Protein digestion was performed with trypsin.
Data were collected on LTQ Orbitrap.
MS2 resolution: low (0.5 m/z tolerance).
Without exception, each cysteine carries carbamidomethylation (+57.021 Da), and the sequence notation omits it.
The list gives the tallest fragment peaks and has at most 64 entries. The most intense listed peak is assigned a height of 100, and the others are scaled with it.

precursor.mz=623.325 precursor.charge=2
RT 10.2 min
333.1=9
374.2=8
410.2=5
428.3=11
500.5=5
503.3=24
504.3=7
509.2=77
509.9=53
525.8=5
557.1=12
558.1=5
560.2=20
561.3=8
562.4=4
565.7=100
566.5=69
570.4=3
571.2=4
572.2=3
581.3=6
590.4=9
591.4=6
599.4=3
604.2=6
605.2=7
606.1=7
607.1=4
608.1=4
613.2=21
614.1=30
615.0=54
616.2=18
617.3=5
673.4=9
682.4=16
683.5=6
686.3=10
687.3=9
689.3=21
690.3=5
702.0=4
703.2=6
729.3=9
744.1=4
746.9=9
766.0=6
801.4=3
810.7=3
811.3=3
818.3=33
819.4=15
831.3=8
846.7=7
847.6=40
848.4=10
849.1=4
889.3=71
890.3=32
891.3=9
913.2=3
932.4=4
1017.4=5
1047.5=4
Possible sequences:
1. DIKAEENITGR (0.99)
Modified residues: none | Share of listed intensity explained: 46% | Bonds covered: 7 of 10 | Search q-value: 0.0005 | Order taken from the database: N7-I8, T9-R11
Peak identities: y10^2+ (565.7), y9^2+ (509.2), y8 (889.3), y7 (818.3), y8 M+1 (890.3), precursor-H2O^2+ (614.1), y6 (689.3), y5 (560.2), y7 M+1 (819.4), b4 (428.3), b6 (686.3), y3 (333.1), y5 M+1 (561.3), y9 (1017.4), y6 M+1 (690.3), b4-H2O (410.2), y7-NH3 (801.4)